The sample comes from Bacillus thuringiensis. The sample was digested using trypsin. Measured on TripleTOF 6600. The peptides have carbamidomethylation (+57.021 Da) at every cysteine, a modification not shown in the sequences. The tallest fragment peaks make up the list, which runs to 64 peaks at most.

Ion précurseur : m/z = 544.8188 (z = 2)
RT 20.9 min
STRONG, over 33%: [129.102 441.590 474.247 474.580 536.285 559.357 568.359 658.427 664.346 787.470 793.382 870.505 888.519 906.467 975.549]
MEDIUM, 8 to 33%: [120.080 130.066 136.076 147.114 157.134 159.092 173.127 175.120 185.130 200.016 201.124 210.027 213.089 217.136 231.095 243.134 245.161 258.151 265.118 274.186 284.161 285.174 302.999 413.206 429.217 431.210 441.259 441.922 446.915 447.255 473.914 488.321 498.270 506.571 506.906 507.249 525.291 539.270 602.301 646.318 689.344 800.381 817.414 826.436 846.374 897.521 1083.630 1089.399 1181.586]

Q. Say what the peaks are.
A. 175.120 is y1, 488.321 is y4, 559.357 is y5, 658.427 is y6, 787.470 is y7, 888.519 is y8, 975.549 is y9, 201.124 is b2, 431.210 is b4, 870.505 is y8-H2O, 284.161 is b3-H2O, 413.206 is b4-H2O, 173.127 is a2

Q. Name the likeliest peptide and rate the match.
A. LSTEVASILR (confidence 0.99)

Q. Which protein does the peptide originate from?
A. Large ribosomal subunit protein uL13 (rplM, A0A1E8AAG3), residues 29 to 38.

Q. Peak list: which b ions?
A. b2 and b4.

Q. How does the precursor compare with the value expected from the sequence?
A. Referenced to the computed m/z of 544.8191, the error is -0.6 ppm.